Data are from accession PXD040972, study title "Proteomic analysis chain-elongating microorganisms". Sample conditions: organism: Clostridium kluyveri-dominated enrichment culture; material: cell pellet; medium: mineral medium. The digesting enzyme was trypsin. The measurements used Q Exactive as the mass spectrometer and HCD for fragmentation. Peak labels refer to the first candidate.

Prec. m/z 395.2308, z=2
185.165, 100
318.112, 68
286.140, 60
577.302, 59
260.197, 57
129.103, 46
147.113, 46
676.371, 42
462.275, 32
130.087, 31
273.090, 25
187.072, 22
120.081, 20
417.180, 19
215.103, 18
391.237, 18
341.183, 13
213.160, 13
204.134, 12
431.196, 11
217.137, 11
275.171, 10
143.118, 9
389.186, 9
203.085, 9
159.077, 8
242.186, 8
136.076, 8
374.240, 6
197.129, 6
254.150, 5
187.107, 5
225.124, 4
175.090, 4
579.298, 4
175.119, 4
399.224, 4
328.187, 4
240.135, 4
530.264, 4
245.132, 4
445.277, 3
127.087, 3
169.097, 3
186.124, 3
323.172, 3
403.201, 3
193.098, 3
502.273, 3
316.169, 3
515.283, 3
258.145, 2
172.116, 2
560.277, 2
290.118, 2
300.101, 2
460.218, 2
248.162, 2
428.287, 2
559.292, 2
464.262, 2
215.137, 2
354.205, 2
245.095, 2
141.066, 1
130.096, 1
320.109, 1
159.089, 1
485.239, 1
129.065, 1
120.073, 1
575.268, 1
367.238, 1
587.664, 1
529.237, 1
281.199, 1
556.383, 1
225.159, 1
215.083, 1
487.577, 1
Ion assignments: 147.113: y1 | 260.197: y2 | 391.237: y3 | 462.275: y4 | 577.302: y5 | 676.371: y6 | 213.160: b2 | 328.187: b3 | 399.224: b4 | 530.264: b5 | 129.103: y1-H2O | 130.087: y1-NH3 | 242.186: y2-H2O | 559.292: y5-H2O | 560.277: y5-NH3 | 185.165: a2 | 502.273: a5 | 159.077: internal DA-CO | 175.090: internal AM-CO | 187.072: internal DA | 187.107: internal VD-CO | 203.085: internal AM | 215.103: internal VD | 217.137: internal MI-CO | 245.132: internal MI | 286.140: internal VDA | 316.169: internal AMI | 318.112: internal DAM | 417.180: internal VDAM | 431.196: internal DAMI
Candidates:
- LVDAMIK (tentative, 45%)
- IVDAMIK (tentative, 45%)
Mass alone cannot separate the I and L versions.
Measured neutral mass: 788.447 Da